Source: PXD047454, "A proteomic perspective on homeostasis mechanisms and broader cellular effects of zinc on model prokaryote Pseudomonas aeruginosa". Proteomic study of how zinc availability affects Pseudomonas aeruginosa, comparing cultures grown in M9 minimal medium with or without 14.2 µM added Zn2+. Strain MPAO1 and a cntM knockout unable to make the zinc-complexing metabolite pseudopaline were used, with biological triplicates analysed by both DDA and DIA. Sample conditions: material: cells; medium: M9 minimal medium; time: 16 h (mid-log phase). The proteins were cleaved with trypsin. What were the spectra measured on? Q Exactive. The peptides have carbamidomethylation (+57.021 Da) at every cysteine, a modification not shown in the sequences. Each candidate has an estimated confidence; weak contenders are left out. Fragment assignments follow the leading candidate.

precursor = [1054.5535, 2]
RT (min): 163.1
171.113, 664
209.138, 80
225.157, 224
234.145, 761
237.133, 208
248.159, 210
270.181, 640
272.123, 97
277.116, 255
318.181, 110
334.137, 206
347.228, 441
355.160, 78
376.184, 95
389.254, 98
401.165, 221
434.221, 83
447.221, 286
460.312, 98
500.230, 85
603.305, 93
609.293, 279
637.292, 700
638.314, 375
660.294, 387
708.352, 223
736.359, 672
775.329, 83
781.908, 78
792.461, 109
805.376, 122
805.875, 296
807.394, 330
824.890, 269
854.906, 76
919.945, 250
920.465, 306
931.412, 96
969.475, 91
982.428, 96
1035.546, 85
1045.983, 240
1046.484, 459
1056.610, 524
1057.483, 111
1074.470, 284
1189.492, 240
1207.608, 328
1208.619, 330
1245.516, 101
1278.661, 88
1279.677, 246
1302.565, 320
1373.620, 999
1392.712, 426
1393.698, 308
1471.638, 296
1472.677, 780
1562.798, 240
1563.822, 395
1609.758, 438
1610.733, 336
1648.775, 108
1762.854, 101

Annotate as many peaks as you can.
234.15: y2
171.11: b2
270.18: b3
347.23: y3
1392.71: y13
1208.62: y11 isotope
1207.61: y11
447.22: int AVFE
824.89: b16++
1562.80: y15
334.14: int FEG
318.18: int AVF
792.46: y7
1648.78: b16
460.31: y4
376.18: int VFE
603.31: b6
1278.66: y12
781.91: y15++

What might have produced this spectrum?
VAVFEGLNAGDKDFNALISK
P(correct): 99%

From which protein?
Leucine-, isoleucine-, valine-, threonine-, and alanine-binding protein (braC, P21175), residues 196 to 215.